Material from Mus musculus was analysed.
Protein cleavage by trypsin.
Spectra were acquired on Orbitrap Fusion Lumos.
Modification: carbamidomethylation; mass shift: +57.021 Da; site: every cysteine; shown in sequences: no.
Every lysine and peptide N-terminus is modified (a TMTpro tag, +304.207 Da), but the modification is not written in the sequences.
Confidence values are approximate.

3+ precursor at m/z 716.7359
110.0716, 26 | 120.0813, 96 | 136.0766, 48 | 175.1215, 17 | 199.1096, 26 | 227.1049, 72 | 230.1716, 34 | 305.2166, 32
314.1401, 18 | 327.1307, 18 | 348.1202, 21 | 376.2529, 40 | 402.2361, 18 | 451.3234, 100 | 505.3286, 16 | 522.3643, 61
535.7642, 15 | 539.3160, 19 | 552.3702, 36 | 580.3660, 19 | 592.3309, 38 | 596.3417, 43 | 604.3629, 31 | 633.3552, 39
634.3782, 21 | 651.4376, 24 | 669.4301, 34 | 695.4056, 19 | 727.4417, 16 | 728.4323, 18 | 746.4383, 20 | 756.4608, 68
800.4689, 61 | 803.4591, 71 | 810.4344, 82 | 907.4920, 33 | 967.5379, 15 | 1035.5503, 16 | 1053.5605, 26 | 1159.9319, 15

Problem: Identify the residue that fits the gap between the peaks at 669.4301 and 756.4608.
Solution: The difference is 87.0307, which corresponds to serine (S), residue mass 87.0320.

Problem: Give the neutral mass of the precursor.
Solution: The value is 2147.186 Da, the product of (m/z − 1.00728) and 3.

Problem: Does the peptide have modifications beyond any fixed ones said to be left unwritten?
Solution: None.

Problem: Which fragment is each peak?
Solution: 451.3234 y1; 522.3643 y2; 669.4301 y3; 756.4608 y4; 376.2529 b1; 539.3160 b2; 596.3417 b3; 695.4056 b4; 810.4344 b5; 1053.5605 b8; 505.3286 y2-NH3; 1035.5503 b8-H2O; 199.1096 internal PE-CO; 227.1049 internal PE; 120.0813 immonium F; 136.0766 immonium Y; 305.2166 tag ion

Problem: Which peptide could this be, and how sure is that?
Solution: AYGVDVGSPEISFAK (secure)
Looks chimeric with: AEQLGFAEVTPVTGASLR [z=3] - 175.1215 y1; 633.3552 b3; 746.4383 b4; 800.4689 y8; 803.4591 b5